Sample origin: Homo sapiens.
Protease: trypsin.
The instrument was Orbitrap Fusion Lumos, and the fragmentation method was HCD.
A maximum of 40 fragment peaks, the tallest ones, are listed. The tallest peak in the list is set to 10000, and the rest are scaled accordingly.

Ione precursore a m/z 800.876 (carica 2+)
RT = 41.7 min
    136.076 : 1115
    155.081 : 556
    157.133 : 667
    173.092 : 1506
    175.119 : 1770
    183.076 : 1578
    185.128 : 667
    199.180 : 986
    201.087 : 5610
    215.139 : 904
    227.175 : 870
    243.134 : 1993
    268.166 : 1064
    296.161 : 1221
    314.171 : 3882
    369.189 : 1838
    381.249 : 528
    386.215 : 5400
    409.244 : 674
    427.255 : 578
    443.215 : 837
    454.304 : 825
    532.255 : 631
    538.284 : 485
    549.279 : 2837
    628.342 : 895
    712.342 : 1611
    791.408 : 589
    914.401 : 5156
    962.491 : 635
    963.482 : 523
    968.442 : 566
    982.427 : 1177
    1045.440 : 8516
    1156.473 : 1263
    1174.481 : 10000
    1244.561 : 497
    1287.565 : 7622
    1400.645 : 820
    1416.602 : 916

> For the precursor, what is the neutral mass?
Applying (m/z − 1.00728) × 2 yields 1599.737 Da.

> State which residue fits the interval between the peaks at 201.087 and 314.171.
Between the peaks lies a gap of 113.084, matching leucine or isoleucine (L/I), for which the residue mass is 113.084.

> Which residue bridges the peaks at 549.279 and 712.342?
They sit 163.063 apart, and that matches tyrosine (Y) (residue mass 163.063).

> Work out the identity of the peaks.
175.119 = y1, 386.215 = y3, 549.279 = y4, 712.342 = y5, 914.401 = y7, 1045.440 = y8, 1174.481 = y9, 1287.565 = y10, 1400.645 = y11, 201.087 = b2, 314.171 = b3, 427.255 = b4, 369.189 = y3-NH3, 532.255 = y4-NH3, 1156.473 = y9-H2O, 183.076 = b2-H2O, 296.161 = b3-H2O, 409.244 = b4-H2O, 538.284 = b5-H2O, 173.092 = a2, 157.133 = int(AI-CO), 185.128 = int(AI), 199.180 = int(IL-CO), 215.139 = int(LE-CO), 227.175 = int(IL), 243.134 = int(LE), 136.076 = Y immonium

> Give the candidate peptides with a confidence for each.
  EAILEMDSYYPNR - fairly high

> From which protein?
Pleckstrin homology domain-containing family G member 3 (PLEKHG3, A1L390), residues 407 to 419.

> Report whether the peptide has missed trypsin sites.
No, none.

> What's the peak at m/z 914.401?
What appears at m/z 914.401 is y7, namely the last 7 residues (DSYYPNR), charge 1+.